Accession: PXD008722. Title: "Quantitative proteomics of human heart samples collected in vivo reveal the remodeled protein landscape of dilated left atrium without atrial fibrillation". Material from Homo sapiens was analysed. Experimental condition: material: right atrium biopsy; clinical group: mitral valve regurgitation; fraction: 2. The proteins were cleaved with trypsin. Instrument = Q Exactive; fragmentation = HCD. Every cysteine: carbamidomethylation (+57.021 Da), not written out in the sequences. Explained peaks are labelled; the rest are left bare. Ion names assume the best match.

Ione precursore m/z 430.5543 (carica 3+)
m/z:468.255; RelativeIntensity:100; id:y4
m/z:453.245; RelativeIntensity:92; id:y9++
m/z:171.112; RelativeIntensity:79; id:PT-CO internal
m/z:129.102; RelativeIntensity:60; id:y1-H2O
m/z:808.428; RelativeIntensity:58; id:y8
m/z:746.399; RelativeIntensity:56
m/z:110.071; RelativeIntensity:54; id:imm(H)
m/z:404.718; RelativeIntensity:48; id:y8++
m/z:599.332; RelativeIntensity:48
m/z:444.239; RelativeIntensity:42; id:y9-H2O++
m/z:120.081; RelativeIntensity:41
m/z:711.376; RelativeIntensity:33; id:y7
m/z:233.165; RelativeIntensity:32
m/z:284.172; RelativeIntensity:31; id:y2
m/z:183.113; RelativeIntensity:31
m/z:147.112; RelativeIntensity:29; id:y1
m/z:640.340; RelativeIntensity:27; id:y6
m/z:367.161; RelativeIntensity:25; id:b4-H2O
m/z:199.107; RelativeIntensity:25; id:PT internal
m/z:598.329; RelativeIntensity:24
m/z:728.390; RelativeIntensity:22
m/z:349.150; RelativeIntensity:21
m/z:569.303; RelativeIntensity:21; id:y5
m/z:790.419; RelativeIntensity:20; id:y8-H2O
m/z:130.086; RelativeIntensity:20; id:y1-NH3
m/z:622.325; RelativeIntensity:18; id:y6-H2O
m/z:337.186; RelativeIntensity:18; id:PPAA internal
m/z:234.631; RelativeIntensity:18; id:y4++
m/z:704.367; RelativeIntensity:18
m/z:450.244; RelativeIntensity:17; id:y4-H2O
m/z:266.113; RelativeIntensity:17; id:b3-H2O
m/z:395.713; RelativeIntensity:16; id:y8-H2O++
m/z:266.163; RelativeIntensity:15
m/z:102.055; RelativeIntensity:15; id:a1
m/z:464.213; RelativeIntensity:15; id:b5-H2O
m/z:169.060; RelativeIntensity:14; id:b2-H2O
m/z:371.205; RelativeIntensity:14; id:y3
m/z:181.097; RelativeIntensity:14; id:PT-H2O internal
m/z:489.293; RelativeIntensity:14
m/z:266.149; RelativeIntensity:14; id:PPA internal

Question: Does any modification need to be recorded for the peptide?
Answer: Modifications to report: none.

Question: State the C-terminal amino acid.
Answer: K, lysine.

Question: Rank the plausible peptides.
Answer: EGPTPPAATPSHK, confident